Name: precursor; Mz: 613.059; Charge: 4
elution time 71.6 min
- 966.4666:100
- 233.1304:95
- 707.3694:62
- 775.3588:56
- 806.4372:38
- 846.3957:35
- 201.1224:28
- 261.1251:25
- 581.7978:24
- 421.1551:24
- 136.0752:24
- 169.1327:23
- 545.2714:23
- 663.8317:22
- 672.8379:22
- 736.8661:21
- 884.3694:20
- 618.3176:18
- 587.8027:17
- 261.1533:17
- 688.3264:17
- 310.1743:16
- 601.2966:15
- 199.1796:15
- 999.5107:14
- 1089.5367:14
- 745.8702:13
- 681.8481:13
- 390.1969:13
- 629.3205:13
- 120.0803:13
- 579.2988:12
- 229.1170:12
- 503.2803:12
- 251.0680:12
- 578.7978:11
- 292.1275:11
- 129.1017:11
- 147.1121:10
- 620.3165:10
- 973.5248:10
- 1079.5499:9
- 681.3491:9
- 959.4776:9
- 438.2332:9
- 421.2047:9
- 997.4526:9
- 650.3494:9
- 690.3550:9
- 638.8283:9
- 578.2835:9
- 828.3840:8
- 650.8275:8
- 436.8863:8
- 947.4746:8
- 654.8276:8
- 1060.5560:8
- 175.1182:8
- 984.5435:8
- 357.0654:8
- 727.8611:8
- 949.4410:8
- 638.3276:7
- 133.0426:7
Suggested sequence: ESLIMHHVLNTSQLASSYQYK, probability 99%
Modifications: none | Calculated monoisotopic mass: 2448.2107 Da | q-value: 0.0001 | Precursor neutral mass: 2448.207 Da | Order not shown by the fragments: E1-V8
Fragment annotation: 775.3588 is y6+ | 846.3957 is y7+ | 136.0752 is imm. Y | 672.8379 is b12-H2O++ | 736.8661 is b13-H2O++ | 587.8027 is b10++ | 688.3264 is y5+ | 310.1743 is y2+ | 601.2966 is y4+ | 745.8702 is b13++ | 681.8481 is b12++ | 629.3205 is b11-H2O++ | 579.2988 is b10-H2O++ isotope | 578.7978 is b10-H2O++ | 129.1017 is y1-H2O+ | 147.1121 is y1+ | 959.4776 is y8+ | 438.2332 is y3+ | 421.2047 is y3-NH3+ | 638.8283 is b11++ isotope | 828.3840 is y7-H2O+ | 947.4746 is b8+ | 1060.5560 is b9+ | 638.3276 is b11++

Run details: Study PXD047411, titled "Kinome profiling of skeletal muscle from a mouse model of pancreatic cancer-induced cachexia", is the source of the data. The specimen is from Mus musculus. The study examines how pancreatic cancer-induced cachexia changes the active kinome of skeletal muscle. Mice received orthotopic pancreatic cancer cells or a sham surgery. Quadriceps muscle was collected when tumour-bearing mice showed cachexia and was profiled by kinase inhibitor bead enrichment and LC-MS/MS. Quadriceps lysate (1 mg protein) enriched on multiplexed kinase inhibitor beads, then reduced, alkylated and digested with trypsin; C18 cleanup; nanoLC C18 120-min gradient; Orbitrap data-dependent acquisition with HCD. Experimental condition: strain: C57BL/6J; material: quadriceps muscle; extract: multiplexed kinase inhibitor bead enrichment. Digest: trypsin. Instrument: Q Exactive HF (fragmentation by HCD).